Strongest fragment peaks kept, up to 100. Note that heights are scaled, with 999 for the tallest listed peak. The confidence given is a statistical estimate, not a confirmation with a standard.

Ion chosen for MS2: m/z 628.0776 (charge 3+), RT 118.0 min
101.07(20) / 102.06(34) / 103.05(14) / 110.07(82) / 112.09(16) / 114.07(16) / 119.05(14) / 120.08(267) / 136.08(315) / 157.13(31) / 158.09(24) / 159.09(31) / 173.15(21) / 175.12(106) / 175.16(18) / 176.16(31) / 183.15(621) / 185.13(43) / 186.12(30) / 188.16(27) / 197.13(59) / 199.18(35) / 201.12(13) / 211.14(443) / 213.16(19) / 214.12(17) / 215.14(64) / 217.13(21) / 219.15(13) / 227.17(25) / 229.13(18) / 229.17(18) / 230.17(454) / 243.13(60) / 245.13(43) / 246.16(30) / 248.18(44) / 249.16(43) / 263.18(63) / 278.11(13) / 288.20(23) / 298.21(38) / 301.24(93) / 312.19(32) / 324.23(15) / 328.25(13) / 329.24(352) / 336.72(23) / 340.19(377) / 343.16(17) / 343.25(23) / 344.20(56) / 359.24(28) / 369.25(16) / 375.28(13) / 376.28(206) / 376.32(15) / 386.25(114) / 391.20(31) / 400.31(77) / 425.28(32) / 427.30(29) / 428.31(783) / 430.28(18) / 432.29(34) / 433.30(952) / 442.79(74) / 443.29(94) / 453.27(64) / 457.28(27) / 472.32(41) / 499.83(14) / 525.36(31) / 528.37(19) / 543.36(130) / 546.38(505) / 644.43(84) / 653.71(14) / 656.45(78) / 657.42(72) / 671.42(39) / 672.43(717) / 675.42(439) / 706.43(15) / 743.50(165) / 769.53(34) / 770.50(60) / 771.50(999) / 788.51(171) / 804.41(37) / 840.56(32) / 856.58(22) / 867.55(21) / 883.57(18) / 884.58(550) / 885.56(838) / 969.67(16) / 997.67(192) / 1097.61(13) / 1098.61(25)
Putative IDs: {"(+229.16)-VVPFVLLPLEIGK(+229.16)": 0.99}
Modifications: a TMT 6/10/11-plex tag on the N-terminus and a TMT 6/10/11-plex tag on K13; Chemical formula: C87[13C]8H158N16[15N]2O20; Precursor mass error: +0.0 ppm; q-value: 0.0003; Protein: Complement C3 (LOC528040, E1B805); Residues whose order the peaks leave open: none
Fragment matches:
771.50	b5
433.30	y2
885.56	y6
428.31	b2
672.43	b4
183.15	LP-CO internal
884.58	b6
546.38	y3
230.17	whole tag
211.14	LP internal
675.42	y4
340.19	PLE internal
329.24	b1
120.08	Imm-F
376.28	y1
997.67	b7
788.51	y5
743.50	a5
443.29	y6++
301.24	a1
644.43	a4
400.31	a2
657.42	y4-H2O
215.14	LE-CO internal
453.27	LPLE internal
770.50	y5-H2O
243.13	LE internal
197.13	VP internal
344.20	VPF internal
245.13	PF internal
199.18	LL-CO internal
102.06	Imm-E
525.36	b3
457.28	PFVL internal
227.17	LL internal
856.58	a6
867.55	y6-H2O
217.13	PF-CO internal
528.37	y3-H2O
213.16	VL internal
969.67	a7
324.23	LLP internal
499.83	y7++

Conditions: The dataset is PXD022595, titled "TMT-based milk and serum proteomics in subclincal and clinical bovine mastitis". Sample source (organism): Bos taurus. The sample: material: serum. Cleaved with trypsin. The data come from Q Exactive.